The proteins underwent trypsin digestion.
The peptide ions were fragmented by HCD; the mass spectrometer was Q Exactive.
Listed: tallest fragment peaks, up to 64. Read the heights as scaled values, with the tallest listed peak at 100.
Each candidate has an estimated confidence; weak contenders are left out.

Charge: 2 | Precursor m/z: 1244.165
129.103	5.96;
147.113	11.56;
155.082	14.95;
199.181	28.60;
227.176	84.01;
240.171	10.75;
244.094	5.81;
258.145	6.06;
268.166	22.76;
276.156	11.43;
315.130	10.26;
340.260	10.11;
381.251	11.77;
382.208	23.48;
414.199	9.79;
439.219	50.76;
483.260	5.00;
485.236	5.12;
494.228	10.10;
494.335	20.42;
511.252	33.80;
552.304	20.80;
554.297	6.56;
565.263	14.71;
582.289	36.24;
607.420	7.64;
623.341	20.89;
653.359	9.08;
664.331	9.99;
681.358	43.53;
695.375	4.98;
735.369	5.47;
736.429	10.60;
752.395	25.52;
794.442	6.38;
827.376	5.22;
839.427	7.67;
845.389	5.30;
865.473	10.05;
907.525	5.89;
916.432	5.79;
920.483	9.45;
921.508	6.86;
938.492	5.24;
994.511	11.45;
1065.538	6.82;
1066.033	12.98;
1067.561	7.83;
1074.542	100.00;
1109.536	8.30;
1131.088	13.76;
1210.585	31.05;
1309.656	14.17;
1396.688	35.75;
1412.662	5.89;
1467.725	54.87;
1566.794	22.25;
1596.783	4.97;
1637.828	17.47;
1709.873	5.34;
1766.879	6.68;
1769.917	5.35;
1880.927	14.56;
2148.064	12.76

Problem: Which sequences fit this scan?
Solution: ILIPGINEAVASVTDEELAIYEK, secure, 99%

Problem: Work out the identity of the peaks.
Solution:
  1074.542 y20++
  227.176 b2+
  1467.725 y13+
  439.219 y3+
  582.289 internal PGINEA
  1396.688 y12+
  511.252 internal PGINE
  1210.585 y10+
  199.181 a2+
  382.208 internal PGIN
  268.166 internal IPG
  1566.794 y14+
  623.341 y5+
  552.304 y4+
  494.335 b5+
  1637.828 y15+
  155.082 internal PG
  1880.927 y17+
  1309.656 y11+
  1131.088 y21++
  1066.033 y20-NH3++
  2148.064 y20+
  381.251 internal LIPG
  147.113 y1+
  994.511 y8+
  276.156 y2+
  736.429 y6+
  315.130 internal NEA
  340.260 b3+
  865.473 y7+
  414.199 internal GINE
  1109.536 y9+
  607.420 b6+
  1065.538 y20-H2O++
  1766.879 y16+
  258.145 y2-H2O+
  129.103 y1-H2O+
  244.094 internal NE

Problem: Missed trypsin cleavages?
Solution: No.

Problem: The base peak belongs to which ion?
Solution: The annotation at m/z 1074.542 is y20++, which stands for the last 20 residues (PGINEAVASVTDEELAIYEK), charge 2+.

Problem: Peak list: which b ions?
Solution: b2, b3, b5 and b6.